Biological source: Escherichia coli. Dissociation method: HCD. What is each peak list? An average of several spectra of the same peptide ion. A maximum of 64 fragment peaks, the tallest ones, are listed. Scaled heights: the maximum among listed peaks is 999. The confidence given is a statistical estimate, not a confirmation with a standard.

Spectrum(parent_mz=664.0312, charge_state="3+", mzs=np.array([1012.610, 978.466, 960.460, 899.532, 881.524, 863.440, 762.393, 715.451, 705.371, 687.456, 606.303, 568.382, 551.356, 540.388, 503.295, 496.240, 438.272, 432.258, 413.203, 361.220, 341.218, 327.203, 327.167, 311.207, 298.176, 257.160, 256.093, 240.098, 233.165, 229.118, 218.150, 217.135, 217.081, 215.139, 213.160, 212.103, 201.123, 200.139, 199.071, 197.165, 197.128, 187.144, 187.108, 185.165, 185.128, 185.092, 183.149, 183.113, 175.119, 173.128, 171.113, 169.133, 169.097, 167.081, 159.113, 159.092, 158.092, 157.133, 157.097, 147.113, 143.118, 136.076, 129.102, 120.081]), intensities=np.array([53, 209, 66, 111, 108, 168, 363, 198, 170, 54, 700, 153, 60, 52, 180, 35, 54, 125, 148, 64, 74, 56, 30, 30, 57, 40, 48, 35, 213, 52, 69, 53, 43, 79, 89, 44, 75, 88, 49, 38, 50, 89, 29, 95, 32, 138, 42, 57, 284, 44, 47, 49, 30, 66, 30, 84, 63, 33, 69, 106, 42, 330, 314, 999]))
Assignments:
immonium F 120.081
internal GV-28 129.102
internal GV 157.097
y1-17 158.092
internal SV-28 159.113
internal PS-18 167.081
internal SV-18 169.097
internal SI-28 173.128
y1 175.119
internal SI-18 183.113
internal PS 185.092
internal VL-28 185.165
internal SV 187.108
internal DT-18 199.071
internal SI 201.123
internal VL 213.160
internal DT 217.081
internal ID 229.118
y2-17 257.160
internal PSI 298.176
internal VLN 327.203
internal LNI 341.218
y3 361.220
internal PSID 413.203
y4 432.258
b4-17 438.272
y5 503.295
a5 540.388
b5-17 551.356
b5 568.382
y6 606.303
a6 687.456
y7 705.371
b6 715.451
y8 762.393
y9 863.440
b8-18 881.524
b8 899.532
y10-18 960.460
y10 978.466
b9 1012.610
Best candidate: KVLNIFPSIDTGVCAASVR 99%
Formula: C88H148N24O26S; Matched intensity: 78%; Cleavages seen: 12 of 18; Source protein: Thiol peroxidase (tpx, P0A862); Species: Escherichia coli; Residues whose order the peaks leave open: K1-I5, P7-S8, S17-V18